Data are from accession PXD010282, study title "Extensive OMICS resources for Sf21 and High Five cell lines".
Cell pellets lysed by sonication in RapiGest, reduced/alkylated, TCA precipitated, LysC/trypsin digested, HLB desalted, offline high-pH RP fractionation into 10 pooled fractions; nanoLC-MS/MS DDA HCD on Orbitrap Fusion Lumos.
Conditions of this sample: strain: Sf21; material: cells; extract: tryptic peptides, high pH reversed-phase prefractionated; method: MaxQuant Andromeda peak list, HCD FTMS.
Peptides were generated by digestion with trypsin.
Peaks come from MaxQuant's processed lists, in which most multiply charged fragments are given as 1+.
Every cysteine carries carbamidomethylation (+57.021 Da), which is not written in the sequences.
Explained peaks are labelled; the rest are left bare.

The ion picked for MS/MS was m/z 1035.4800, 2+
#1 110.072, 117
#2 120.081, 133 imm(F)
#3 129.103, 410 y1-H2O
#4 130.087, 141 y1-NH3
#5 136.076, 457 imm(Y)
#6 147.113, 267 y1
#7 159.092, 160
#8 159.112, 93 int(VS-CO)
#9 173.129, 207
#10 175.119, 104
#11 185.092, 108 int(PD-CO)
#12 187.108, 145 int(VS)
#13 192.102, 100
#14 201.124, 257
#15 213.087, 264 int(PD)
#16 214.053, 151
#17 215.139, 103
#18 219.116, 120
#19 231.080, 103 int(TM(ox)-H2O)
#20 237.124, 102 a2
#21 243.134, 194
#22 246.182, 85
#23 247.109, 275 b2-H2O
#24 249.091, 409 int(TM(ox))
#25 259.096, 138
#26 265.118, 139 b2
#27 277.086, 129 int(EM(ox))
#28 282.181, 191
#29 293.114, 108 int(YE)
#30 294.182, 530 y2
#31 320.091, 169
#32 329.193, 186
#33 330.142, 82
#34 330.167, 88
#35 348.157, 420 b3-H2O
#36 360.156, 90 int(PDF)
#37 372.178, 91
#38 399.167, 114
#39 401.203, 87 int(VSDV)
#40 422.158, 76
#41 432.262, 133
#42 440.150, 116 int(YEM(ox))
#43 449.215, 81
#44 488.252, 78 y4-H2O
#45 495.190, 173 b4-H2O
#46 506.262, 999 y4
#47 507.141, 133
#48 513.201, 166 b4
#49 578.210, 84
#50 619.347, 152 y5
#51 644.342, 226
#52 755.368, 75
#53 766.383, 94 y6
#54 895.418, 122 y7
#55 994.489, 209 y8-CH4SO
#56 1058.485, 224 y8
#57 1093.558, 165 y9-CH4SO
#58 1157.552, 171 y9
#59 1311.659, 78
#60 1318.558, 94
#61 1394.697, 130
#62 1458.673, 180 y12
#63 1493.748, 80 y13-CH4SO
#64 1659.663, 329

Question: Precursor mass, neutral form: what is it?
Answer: Take the m/z, subtract 1.00728, multiply what remains by 2, and you get 2068.945 Da.

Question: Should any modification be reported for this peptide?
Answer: Yes, as follows: oxidation on M4 and oxidation on M12.

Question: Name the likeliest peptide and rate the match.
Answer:
- YTTM(ox)VSDVVYEM(ox)LPDFK	confident, 99%

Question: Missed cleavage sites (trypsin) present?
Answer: Missed sites: 0.

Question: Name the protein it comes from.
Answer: DNA replication licensing factor MCM7 (LOC118262492, A0A2H1V398, Spodoptera frugiperda), residues 73 to 89.

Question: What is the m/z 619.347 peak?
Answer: The peak at m/z 619.347 is assigned to y5, which represents the last 5 residues (LPDFK), charge 1+.

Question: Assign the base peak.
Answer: At m/z 506.262: y4, corresponding to the last 4 residues (PDFK), charge 1+.